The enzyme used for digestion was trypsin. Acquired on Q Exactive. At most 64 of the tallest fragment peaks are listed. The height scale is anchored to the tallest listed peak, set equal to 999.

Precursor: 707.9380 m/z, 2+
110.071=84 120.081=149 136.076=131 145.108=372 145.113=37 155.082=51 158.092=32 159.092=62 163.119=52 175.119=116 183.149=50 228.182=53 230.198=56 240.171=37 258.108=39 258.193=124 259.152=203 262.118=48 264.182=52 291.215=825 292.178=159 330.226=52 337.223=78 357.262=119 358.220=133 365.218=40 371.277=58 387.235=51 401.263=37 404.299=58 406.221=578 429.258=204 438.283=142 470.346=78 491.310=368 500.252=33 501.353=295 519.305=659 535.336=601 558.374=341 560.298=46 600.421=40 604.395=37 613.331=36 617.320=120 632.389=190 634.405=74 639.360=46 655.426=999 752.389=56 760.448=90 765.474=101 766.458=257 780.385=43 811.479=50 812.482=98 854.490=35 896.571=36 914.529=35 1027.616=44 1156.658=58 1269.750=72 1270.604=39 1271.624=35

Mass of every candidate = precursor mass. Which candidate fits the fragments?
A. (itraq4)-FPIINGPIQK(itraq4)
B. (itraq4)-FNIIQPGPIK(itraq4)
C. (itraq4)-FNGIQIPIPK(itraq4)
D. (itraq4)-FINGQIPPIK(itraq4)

The answer is B, (itraq4)-FNIIQPGPIK(itraq4). The counts of b and y ions that match are 2 for A, 12 for B, 6 for C and 7 for D.

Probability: 0.99
Ions assigned: 291.215 is y1+, 404.299 is y2+, 501.353 is y3+, 558.374 is y4+, 655.426 is y5+, 896.571 is y7+, 292.178 is b1+, 406.221 is b2+, 519.305 is b3+, 632.389 is b4+, 760.448 is b5+, 914.529 is b7+, 766.458 is y6-NH3+, 264.182 is a1+, 491.310 is a3+, 604.395 is a4+, 155.082 is internal PG, 365.218 is internal PGPI, 120.081 is immonium F, 145.108 is intact tag